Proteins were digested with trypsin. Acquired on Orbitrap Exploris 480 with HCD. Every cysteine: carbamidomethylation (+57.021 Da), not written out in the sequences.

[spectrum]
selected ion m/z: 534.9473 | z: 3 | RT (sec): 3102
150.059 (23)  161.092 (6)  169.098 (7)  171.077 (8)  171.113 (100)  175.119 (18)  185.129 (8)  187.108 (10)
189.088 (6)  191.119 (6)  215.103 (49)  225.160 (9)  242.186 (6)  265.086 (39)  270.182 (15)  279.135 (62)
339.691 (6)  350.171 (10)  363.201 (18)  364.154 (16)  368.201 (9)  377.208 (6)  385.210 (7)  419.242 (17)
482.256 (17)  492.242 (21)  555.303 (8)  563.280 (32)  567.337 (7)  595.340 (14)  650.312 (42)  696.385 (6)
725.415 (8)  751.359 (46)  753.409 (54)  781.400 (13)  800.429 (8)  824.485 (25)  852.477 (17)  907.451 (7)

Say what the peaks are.
mz,ion
161.092,int(TS-CO)
171.077,int(TS-H2O)
175.119,y1
189.088,int(TS)
339.691,b6-H2O++
363.201,y3
368.201,b7-H2O++
377.208,b7++
482.256,b4
492.242,y4
563.280,y5
595.340,b5
650.312,y6
696.385,b6
725.415,a7
751.359,y7
753.409,b7
824.485,a8
852.477,b8
907.451,y9

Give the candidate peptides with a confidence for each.
RPPMLTGVTSAETSR (confidence 0.99)

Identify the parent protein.
Carboxylesterase (732947, Q1HQ05), residues 348 to 362.

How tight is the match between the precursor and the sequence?
A theoretical m/z of 534.9471 puts the error at +0.3 ppm.

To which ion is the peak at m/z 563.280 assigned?
At m/z 563.280 the ion is y5, which denotes the last 5 residues (AETSR), charge 1+.